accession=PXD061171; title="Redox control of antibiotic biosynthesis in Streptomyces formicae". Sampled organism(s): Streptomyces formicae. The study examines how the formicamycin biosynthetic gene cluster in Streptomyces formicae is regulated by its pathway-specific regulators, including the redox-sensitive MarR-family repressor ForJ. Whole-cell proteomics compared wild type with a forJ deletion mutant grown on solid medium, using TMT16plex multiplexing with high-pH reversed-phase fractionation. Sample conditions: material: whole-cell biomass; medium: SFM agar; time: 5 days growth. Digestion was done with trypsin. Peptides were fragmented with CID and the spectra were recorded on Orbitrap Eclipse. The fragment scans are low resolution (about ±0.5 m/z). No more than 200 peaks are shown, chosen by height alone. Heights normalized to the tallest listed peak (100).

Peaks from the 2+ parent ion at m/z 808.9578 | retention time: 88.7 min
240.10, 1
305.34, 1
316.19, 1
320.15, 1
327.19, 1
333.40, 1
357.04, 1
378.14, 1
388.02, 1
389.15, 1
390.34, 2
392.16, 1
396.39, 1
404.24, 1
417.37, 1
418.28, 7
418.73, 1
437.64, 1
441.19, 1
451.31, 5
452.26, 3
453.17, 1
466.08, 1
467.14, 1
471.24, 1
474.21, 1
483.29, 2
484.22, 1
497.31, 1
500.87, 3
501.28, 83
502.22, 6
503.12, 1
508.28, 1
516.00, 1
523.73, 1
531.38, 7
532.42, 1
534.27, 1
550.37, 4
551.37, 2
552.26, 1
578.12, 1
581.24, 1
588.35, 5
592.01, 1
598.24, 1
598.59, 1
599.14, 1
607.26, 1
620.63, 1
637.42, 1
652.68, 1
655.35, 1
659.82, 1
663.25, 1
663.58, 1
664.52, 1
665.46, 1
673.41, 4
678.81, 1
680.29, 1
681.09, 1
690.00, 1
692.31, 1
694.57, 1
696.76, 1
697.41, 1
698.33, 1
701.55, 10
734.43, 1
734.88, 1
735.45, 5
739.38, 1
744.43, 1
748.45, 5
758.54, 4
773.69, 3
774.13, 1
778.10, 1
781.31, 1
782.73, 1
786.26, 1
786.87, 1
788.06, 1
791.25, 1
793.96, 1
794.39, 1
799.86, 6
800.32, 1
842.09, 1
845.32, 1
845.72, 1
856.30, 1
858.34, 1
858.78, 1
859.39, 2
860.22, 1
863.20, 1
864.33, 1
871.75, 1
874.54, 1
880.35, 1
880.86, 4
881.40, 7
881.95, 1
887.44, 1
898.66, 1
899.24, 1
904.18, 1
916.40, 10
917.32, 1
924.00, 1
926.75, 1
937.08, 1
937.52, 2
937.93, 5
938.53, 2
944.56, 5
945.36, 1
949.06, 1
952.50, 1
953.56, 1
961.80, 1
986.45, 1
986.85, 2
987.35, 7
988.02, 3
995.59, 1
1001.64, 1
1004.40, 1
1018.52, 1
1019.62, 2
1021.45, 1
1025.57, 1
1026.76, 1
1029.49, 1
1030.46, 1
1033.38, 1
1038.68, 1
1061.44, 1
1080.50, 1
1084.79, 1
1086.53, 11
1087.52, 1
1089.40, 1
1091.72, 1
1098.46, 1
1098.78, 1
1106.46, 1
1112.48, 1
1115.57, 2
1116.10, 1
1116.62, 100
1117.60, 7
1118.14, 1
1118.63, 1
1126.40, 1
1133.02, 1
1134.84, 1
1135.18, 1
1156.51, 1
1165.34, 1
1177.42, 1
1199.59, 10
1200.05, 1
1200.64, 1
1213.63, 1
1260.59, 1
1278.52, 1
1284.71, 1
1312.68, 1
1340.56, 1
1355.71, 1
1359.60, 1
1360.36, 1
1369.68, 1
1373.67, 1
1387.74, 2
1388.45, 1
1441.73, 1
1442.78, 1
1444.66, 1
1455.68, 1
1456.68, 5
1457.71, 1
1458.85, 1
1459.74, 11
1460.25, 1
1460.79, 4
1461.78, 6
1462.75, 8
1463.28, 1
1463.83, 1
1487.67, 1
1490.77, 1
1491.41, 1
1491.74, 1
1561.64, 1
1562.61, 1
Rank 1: [TMTpro]-LLGIGWGDPAASR 99%
Precursor error: +0.2 ppm
Backbone bonds with an ion: 7 of 12
From protein: Uncharacterized protein (KY5_4895, A0A291QEN5)
Taxon: Streptomyces formicae
Observed mass: 1615.901 Da
Annotation:
a(1): 390.34
b(1): 418.28
y(5)-18: 483.29
y(5): 501.28
y(5) iso1: 502.22
b(2): 531.38
b(2) iso1: 532.42
b(3): 588.35
b(4): 701.55
b(5): 758.54
precursor-18^2: 799.86
y(9): 916.40
y(9) iso1: 917.32
b(6): 944.56
b(6) iso1: 945.36
y(11): 1086.53
y(11) iso1: 1087.52
b(8): 1116.62
b(8) iso1: 1117.60
y(12): 1199.59